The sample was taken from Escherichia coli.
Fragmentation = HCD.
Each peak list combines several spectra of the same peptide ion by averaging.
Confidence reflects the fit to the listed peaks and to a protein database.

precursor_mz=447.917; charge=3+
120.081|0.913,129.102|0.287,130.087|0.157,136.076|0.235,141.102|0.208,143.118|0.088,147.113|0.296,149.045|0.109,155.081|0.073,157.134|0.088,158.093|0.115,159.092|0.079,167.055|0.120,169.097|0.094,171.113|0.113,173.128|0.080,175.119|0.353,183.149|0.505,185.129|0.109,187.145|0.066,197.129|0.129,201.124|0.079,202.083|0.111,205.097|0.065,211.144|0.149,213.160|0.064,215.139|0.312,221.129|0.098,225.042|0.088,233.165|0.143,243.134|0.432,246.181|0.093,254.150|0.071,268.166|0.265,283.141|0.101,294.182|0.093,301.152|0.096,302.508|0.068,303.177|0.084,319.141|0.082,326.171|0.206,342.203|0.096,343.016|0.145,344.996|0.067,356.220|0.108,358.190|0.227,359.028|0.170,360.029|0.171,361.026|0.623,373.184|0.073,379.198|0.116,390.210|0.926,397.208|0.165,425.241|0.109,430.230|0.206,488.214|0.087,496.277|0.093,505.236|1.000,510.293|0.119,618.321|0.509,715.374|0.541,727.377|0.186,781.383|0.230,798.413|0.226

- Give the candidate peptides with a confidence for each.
  LEIATVPLDSGAR
Conf.: 99%

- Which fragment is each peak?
  175.119 y1 | 303.177 y3 | 390.210 y4 | 505.236 y5 | 618.321 y6 | 715.374 y7 | 358.190 y7^2+ | 243.134 b2 | 356.220 b3 | 158.093 y1-17 | 373.184 y4-17 | 488.214 y5-17 | 301.152 y6-17^2+ | 510.293 b5-18 | 215.139 a2 | 326.171 PLD internal | 425.241 VPLD internal